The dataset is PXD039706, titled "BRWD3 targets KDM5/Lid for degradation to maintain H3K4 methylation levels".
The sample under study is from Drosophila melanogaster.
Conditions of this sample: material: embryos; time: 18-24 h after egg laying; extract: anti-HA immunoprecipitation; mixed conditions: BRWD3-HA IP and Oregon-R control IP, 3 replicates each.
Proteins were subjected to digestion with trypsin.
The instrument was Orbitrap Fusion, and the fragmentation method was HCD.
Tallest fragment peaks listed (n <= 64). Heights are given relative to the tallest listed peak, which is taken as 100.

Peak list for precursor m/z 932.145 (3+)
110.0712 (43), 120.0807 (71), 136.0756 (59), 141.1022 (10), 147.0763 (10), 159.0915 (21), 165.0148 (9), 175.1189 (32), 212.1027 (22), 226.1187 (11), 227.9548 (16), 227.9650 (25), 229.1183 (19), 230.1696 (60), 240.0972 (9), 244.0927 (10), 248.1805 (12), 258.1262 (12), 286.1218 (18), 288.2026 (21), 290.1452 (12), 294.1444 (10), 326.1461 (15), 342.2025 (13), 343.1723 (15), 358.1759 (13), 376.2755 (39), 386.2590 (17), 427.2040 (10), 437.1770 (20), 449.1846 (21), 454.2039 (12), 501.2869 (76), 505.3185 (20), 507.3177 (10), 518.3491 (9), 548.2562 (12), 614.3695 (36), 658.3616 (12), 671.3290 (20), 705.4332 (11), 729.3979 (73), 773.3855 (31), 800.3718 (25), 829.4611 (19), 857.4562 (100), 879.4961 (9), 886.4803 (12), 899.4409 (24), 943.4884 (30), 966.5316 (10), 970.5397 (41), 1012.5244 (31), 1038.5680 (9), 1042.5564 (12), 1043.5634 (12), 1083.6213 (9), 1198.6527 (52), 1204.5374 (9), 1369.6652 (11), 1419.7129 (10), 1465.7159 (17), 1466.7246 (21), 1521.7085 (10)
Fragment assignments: 857.4562 b6 | 501.2869 b3 | 729.3979 b5 | 230.1696 tag ion | 1198.6527 b9 | 110.0712 immonium H | 970.5397 b7 | 614.3695 b4 | 175.1189 y1 | 1012.5244 y8 | 800.3718 y6 | 899.4409 y7 | 212.1027 int PN | 1466.7246 y12 isotope | 671.3290 y5 | 229.1183 int DL | 829.4611 a6 | 386.2590 b2 | 1465.7159 y12 | 326.1461 int PNN | 342.2025 int LLD | 290.1452 y2 | 454.2039 int PNNQ | 244.0927 int DQ | 427.2040 y3 | 1083.6213 b8
Top hit: (+229.16)-GVDLDQLLDMPNNQLVELMHS(+27.99)R
Est. probability: 90%
Modified residues: a TMT 6/10/11-plex tag on the N-terminus and formylation on S21; Calculated mass: 2793.3992 Da; Share of listed intensity explained: 55%; Source protein: 40S ribosomal protein S15 (RpS15, Q7JZW2); Location: 22-43; Species: Drosophila melanogaster; Measured neutral mass: 2793.413 Da; Order taken from the database: G1-V2, P11-Q14, L18-M19